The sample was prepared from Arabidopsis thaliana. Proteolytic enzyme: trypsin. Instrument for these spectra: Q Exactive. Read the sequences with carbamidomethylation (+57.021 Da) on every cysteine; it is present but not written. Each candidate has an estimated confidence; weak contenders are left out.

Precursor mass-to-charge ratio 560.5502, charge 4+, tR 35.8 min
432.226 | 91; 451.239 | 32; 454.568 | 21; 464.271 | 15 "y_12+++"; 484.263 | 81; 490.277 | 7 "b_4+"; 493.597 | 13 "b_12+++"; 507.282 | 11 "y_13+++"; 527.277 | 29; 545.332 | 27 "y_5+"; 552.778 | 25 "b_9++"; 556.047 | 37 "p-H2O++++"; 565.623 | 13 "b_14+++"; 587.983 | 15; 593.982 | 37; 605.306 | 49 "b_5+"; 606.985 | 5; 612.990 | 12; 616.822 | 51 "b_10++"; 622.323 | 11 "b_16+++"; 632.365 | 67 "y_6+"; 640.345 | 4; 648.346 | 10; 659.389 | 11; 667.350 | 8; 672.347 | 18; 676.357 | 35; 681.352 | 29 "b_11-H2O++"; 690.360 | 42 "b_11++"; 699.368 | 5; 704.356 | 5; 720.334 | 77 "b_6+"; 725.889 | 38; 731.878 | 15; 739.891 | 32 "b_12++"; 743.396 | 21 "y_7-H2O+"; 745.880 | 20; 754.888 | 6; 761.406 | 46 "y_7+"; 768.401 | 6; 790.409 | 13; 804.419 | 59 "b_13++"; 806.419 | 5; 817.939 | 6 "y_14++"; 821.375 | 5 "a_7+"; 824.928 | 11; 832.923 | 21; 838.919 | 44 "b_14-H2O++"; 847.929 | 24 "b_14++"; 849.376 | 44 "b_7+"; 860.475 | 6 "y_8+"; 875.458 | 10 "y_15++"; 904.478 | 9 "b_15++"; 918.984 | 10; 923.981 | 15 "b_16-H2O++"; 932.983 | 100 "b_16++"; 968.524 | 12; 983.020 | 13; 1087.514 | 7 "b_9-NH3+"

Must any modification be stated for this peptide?
No, none to report.

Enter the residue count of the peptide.
Residue count: 19.

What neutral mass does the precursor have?
Neutral mass: 2238.172 Da; formula: (m/z − 1.00728) × 4.

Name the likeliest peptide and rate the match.
ARVYDDEVRKFVESLGVEK, 99%

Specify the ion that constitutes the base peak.
m/z 932.983 = b_16++; the first 16 residues (ARVYDDEVRKFVESLG), charge 2+.

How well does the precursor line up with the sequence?
The error is +3.2 ppm relative to the theoretical m/z of 560.5484.